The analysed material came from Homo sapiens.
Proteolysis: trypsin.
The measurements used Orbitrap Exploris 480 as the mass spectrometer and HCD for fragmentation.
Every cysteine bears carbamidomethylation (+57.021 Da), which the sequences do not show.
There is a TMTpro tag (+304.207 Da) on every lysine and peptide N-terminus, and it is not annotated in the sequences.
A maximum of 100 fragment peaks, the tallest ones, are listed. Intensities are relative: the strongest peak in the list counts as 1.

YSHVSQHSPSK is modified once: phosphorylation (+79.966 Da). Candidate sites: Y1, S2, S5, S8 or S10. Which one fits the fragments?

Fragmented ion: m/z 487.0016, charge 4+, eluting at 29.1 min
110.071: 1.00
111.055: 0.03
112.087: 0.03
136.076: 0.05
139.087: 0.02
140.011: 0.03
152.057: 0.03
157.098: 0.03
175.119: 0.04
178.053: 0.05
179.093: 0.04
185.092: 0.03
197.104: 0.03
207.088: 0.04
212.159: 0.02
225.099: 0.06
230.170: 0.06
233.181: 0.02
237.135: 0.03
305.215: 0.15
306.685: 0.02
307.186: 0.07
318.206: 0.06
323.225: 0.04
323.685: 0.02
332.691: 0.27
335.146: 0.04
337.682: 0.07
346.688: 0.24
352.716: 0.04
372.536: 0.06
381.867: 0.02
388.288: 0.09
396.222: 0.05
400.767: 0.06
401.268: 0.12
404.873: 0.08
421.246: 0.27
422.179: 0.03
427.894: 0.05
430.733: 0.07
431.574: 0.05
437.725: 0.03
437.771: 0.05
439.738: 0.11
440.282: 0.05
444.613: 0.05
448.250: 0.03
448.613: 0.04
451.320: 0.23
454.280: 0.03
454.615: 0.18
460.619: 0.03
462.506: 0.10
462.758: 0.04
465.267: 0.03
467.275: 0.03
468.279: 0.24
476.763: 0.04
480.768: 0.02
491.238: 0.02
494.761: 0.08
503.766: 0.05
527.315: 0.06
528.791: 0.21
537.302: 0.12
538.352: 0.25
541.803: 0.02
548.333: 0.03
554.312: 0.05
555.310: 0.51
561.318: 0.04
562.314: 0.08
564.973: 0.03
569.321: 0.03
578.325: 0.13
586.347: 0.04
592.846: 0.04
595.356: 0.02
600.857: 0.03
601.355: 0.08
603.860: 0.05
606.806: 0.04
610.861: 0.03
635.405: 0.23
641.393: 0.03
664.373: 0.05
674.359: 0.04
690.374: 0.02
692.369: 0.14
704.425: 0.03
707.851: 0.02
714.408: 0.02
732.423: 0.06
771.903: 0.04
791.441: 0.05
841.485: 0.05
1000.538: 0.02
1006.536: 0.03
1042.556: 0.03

Modification at S8 explains y3++ at 318.206, y2 at 538.352 and y3 at 635.405; modification at S10 does not. Take b5++ at 439.738, b6++ at 503.766 and b6 at 1006.536: this evidence fits S8 and not S5. For b3++ at 346.688, b2 at 555.310 and b3 at 692.369, S8 gives a match and placement on S2 gives none. YSHVSQHS[Phospho]PSK, with S8 as the site.

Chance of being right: 0.99
Annotation:
ion	m/z
imm(H)	110.071
imm(Y)	136.076
internal PS-CO	157.098
internal PS	185.092
internal SH-CO	197.104
internal SH-H2O	207.088
internal SH	225.099
internal HV	237.135
tag ion	305.215
y3++	318.206
b3-H2O++	337.682
b3++	346.688
y4-H3PO4++	352.716
b7+++	381.867
b4++	396.222
y5-H3PO4++	421.246
b5-H2O++	430.733
b5++	439.738
a1	440.282
y1	451.320
p-H3PO4++++	462.506
p-H3PO4++++ 13C	462.758
b1	468.279
b6-H2O++	494.761
b6++	503.766
a2	527.315
y7-H3PO4++	528.791
b2-H2O	537.302
y2	538.352
b2	555.310
y8-H3PO4++	578.325
b8-H3PO4++	606.806
y3	635.405
a3	664.373
b3-H2O	674.359
y10-H3PO4++	690.374
b3	692.369
y4-H3PO4	704.425
b4	791.441
y5-H3PO4	841.485
b6	1006.536